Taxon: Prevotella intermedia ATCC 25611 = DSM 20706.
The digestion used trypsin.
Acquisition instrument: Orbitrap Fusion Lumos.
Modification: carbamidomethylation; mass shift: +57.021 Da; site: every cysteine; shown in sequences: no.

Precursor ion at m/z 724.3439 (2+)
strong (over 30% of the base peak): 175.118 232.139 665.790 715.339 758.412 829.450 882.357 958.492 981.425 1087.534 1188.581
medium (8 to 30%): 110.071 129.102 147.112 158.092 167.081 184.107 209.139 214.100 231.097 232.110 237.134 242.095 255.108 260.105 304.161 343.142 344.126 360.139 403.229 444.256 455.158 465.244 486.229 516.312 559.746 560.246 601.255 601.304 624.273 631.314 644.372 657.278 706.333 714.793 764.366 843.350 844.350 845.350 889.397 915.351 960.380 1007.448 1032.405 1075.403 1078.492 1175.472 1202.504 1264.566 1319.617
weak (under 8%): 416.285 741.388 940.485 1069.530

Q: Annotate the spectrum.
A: y1 = 175.118, y2 = 304.161, y3 = 403.229, y4 = 516.312, y5 = 644.372, y6 = 758.412, y7 = 829.450, y8 = 958.492, y9 = 1087.534, y10 = 1188.581, y11 = 1319.617, b2 = 260.105, y1-17 = 158.092, y6-17 = 741.388, y8-18 = 940.485, y9-18 = 1069.530, b2-18 = 242.095, b3-18 = 343.142, b3-17 = 344.126, b8-17 = 915.351, a2 = 232.110, prec-18^2 = 715.339, internal TE = 231.097, internal TEE = 360.139

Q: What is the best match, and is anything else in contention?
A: QMTEEANQIVER
Assignment confidence: 0.99
Probably mixed in: LDVHVEENYDGR, charge 2, m/z 723.33; its peaks: y2 = 232.139, b4 = 465.244, y5 = 624.273, y7 = 882.357, y8 = 981.425